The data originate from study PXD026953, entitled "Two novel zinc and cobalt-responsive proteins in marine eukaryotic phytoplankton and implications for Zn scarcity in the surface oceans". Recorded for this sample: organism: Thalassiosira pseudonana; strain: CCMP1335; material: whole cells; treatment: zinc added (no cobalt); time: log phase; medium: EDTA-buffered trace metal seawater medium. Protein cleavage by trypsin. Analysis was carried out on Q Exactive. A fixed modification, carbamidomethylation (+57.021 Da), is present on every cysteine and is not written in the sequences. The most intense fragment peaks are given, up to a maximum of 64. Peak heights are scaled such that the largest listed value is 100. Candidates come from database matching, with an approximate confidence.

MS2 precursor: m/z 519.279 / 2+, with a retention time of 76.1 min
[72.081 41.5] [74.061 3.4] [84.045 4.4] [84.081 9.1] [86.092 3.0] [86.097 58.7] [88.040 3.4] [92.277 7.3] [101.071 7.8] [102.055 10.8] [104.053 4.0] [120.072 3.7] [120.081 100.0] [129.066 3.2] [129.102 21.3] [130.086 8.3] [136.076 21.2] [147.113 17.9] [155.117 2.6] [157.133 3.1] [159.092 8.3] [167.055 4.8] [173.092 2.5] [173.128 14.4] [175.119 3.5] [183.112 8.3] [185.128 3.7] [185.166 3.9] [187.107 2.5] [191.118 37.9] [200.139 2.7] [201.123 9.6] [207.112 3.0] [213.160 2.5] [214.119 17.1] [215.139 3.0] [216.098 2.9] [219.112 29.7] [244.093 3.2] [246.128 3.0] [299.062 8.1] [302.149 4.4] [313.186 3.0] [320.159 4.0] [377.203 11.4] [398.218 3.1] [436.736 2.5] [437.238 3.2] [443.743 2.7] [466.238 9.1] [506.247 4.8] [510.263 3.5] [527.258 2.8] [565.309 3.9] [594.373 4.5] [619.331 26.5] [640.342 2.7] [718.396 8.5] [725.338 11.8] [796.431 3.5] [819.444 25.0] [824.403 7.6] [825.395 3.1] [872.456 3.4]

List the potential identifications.
FATVIETEK (0.99)

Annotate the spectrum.
Imm-V 72.081; Imm-T 74.061; Imm-E-18 84.045; Imm-K-17 84.081; Imm-L/I 86.097; Imm-E 102.055; Imm-F 120.081; y1-18 129.102; y1-17 130.086; y1 147.113; internal AT 173.092; internal TV-28 173.128; internal TV-18 183.112; internal VI-28 185.166; a2 191.118; internal TV 201.123; internal VI 213.160; b2 219.112; b3-18 302.149; b3 320.159; y3 377.203; y8-18^2 436.736; y4 506.247; y5 619.331; y6 718.396; y7 819.444

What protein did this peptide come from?
CobW C-terminal domain-containing protein (THAPSDRAFT_39666, B8BVJ4, Thalassiosira pseudonana), residues 191 to 199.

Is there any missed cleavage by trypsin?
Missed sites: 0.

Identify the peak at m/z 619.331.
Ion y5 is the peak at m/z 619.331: the last 5 residues (IETEK), charge 1+.

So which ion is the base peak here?
m/z 120.081 is identified as Imm-F, representing the immonium ion of phenylalanine.